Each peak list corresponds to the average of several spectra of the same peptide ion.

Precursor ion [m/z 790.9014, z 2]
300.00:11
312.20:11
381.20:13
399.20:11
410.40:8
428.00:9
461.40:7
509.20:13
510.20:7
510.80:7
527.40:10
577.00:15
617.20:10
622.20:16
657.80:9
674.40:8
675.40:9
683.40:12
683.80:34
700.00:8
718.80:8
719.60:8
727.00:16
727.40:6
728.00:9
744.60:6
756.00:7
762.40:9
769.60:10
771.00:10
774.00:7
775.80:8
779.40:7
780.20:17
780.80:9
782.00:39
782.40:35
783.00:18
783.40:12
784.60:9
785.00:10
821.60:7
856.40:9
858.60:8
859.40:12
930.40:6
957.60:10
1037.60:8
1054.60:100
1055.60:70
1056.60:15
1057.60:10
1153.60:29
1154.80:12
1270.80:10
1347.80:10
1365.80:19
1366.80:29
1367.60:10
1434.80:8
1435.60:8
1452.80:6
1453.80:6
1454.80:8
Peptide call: KSPDVPVNFSEFSK - almost certain
Molecular formula: C72H109N17O23
Matched intensity: 48%
Cleavages seen: 10 of 13
Ions assigned: {"y9": 1054.60, "y9 13C": 1055.60, "precursor-H2O 2+": 782.00, "y12 2+": 683.80, "y10": 1153.60, "y12": 1365.80, "y13 2+": 727.00, "y3": 381.20, "b5-H2O": 509.20, "b12": 1347.80, "y8": 957.60, "b5": 527.40, "y7": 858.60, "b12 2+ or y12-H2O 2+": 674.40, "b13": 1434.80, "y9-NH3": 1037.60, "b4-H2O": 410.40, "y6-NH3": 727.40, "y13 13C": 1453.80, "y6": 744.60, "y13": 1452.80}

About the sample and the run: Taxonomy: Danio rerio. Fragmentation was carried out by CID. Expect fragment mass errors of up to 0.5 m/z.